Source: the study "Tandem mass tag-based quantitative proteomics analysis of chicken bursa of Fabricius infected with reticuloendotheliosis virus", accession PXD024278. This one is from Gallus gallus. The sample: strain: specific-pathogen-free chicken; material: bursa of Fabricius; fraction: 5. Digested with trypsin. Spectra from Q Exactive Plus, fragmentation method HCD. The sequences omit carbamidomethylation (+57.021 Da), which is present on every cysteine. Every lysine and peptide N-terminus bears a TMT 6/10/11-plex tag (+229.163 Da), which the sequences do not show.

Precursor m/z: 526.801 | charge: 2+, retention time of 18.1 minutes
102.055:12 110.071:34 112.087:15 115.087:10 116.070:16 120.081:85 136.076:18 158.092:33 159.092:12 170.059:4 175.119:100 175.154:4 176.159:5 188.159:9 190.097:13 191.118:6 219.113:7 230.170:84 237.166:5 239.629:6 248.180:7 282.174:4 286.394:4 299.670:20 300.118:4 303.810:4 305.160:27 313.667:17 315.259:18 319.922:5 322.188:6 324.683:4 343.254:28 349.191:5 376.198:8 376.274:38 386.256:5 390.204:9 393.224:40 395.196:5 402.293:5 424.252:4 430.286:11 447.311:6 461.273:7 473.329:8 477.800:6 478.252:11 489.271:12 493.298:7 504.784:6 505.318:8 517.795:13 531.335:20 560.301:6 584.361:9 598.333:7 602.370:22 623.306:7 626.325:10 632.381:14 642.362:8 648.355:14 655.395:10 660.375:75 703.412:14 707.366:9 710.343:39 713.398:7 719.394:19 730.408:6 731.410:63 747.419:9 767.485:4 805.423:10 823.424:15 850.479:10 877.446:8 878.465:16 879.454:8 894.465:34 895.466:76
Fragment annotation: imm(E) at 102.06, imm(R-NH3) at 112.09, imm(F) at 120.08, y1-NH3 at 158.09, y1 at 175.12, AF-CO internal at 191.12, AF internal at 219.11, tag ion at 230.17, y2-NH3 at 305.16, a1 at 315.26, y2 at 322.19, b1 at 343.25, y3-NH3 at 376.20, y3 at 393.22, a2 at 402.29, b2 at 430.29, precursor-H2O(2+) at 517.80, b3 at 531.34, y5 at 623.31, a4 at 632.38, b4-H2O at 642.36, b4 at 660.38, y6 at 710.34, b5-H2O at 713.40, b5 at 731.41, b6 at 878.47
Plausible peptides: {"LSTEAFR": "99%"}
Mods: only the fixed ones | Molecular formula: C44[13C]4H78N11[15N]O14 | Calculated mass: 1051.5865 Da | Intensity explained: 54% | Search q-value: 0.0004